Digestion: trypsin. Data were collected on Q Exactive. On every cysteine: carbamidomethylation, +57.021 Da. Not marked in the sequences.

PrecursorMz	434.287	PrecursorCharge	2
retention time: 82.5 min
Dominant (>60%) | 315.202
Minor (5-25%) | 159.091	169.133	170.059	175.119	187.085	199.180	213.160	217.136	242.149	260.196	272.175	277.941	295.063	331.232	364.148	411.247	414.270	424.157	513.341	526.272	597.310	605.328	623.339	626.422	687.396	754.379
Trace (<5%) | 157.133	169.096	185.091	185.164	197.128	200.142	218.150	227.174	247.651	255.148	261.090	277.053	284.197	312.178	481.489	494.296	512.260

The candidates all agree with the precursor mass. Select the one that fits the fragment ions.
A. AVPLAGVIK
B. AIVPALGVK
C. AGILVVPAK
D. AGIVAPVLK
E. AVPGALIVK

C, i.e. AGILVVPAK.

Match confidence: very high, 99%
Peak assignments: 315.202 is y3 | 414.270 is y4 | 626.422 is y6 | 242.149 is b3 | 169.133 is internal VP-CO | 513.341 is y5 | 213.160 is internal LV | 199.180 is internal IL-CO | 169.096 is internal PA | 185.164 is internal LV-CO | 218.150 is y2 | 284.197 is internal GIL | 227.174 is internal IL | 197.128 is internal VP